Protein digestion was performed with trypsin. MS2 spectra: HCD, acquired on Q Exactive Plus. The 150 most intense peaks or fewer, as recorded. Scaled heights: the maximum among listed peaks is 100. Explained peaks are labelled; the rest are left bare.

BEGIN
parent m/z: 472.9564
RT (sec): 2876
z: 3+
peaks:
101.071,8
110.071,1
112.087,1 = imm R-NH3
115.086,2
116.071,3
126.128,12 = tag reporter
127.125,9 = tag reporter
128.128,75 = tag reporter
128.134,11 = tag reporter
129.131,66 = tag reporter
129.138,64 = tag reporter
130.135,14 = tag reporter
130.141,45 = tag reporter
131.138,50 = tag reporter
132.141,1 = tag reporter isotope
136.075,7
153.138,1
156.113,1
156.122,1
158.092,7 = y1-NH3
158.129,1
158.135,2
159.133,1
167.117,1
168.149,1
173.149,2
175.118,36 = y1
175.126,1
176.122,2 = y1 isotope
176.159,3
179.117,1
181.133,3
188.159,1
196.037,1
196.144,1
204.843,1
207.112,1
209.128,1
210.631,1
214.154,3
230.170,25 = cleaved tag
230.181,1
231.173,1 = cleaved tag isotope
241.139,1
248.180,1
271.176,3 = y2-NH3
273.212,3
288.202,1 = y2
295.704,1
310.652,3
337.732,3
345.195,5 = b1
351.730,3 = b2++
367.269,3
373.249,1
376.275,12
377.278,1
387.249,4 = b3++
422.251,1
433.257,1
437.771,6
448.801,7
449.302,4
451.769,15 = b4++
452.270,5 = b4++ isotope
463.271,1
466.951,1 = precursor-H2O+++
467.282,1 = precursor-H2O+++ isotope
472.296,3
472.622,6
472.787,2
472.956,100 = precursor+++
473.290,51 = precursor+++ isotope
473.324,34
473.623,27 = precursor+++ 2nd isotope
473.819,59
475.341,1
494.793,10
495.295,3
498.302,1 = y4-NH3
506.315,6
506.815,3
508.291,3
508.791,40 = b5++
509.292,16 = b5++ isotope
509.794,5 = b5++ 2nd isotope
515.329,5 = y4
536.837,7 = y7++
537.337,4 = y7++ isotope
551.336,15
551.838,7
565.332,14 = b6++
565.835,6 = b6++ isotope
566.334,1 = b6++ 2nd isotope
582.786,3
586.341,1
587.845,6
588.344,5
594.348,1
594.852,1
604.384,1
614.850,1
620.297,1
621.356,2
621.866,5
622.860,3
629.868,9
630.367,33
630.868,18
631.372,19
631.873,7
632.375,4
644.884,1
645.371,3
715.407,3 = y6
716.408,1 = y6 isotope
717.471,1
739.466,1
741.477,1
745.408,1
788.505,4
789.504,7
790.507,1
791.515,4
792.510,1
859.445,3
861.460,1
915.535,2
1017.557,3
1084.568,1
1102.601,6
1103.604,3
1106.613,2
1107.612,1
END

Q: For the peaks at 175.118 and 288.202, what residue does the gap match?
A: Here the gap is 113.084, a match for leucine or isoleucine (L/I) with its residue mass of 113.084.

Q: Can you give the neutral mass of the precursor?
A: 1415.847 Da, where the mass equals 3 times (m/z − 1.00728).

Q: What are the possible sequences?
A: (+229.16)-N(+0.98)K(+229.16)AENLLR
Estimated probability: 99%

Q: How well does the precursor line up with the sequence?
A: The calculated m/z equals 472.9573; accordingly, the error equals -2.0 ppm.